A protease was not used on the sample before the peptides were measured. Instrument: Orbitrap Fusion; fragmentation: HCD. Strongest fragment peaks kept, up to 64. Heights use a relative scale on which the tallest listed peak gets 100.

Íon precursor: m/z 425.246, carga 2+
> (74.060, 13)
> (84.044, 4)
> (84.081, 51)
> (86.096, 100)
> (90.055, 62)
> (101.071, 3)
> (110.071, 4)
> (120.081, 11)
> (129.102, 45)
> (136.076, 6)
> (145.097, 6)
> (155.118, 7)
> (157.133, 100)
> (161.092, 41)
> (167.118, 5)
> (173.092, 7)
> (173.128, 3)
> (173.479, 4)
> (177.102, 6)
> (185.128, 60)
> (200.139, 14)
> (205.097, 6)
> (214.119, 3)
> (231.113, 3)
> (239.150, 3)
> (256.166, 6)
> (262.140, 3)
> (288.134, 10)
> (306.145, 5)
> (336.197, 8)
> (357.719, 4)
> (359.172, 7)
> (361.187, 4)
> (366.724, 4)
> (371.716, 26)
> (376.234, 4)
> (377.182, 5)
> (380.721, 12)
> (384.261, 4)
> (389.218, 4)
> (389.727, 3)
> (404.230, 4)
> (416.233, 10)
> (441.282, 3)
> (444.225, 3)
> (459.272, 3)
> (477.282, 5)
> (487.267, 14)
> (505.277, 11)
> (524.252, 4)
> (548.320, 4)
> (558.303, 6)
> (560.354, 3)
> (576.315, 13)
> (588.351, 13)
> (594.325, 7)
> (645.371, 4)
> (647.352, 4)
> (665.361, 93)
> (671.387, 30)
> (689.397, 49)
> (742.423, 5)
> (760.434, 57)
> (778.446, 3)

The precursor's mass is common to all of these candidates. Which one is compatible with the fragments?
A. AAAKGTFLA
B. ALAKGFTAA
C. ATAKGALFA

Answer B: ALAKGFTAA.

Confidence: very strong, 99%
Ions assigned: y1 = 90.055, y2 = 161.092, y3 = 262.140, y6 = 594.325, y7 = 665.361, y8 = 778.446, y8(2+) = 389.727, b2 = 185.128, b3 = 256.166, b4 = 384.261, b5 = 441.282, b6 = 588.351, b7 = 689.397, b8 = 760.434, b8(2+) = 380.721, y6-H2O = 576.315, y7-H2O = 647.352, b2-H2O = 167.118, b7-H2O = 671.387, b7-H2O(2+) = 336.197, b8-H2O = 742.423, b8-H2O(2+) = 371.716, a2 = 157.133, a6 = 560.354, internal TA-CO = 145.097, internal TA = 173.092, internal GF-CO = 177.102, internal AK = 200.139, internal GF = 205.097, internal GFT-H2O = 288.134, internal GFT = 306.145, internal GFTA = 377.182, internal AKGF = 404.230, Imm-T = 74.060, Imm-K-NH3 = 84.081, Imm-L/I = 86.096, Imm-F = 120.081